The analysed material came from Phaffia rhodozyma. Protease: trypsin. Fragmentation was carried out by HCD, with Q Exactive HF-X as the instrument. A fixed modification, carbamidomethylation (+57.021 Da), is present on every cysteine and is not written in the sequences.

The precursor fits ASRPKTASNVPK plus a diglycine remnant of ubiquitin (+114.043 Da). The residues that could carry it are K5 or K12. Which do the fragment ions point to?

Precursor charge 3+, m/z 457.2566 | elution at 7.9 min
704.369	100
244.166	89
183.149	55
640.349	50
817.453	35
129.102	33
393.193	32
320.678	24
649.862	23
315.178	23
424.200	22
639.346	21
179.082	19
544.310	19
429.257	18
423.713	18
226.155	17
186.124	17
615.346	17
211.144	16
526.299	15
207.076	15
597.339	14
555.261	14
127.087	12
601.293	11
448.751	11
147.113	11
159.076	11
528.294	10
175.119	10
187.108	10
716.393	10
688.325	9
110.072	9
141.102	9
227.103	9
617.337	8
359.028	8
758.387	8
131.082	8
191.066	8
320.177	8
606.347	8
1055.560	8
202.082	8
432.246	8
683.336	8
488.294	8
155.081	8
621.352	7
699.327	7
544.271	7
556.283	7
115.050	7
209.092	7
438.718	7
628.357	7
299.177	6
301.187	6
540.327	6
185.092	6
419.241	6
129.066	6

Supporting ion data: y2 at 244.166, y5 at 544.310 and y6 at 615.346. Fit: K5, not K12. The site is K5: ASRPK(+114.04)TASNVPK.

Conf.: 99%
Fragment assignments: {"244.166": "y2", "129.102": "y1-H2O", "649.862": "y11^2", "315.178": "b3", "544.310": "y5", "226.155": "y2-H2O", "615.346": "y6", "526.299": "y5-H2O", "597.339": "y6-H2O", "147.113": "y1", "159.076": "b2", "528.294": "y9^2", "716.393": "y7", "131.082": "a2", "606.347": "y10^2"}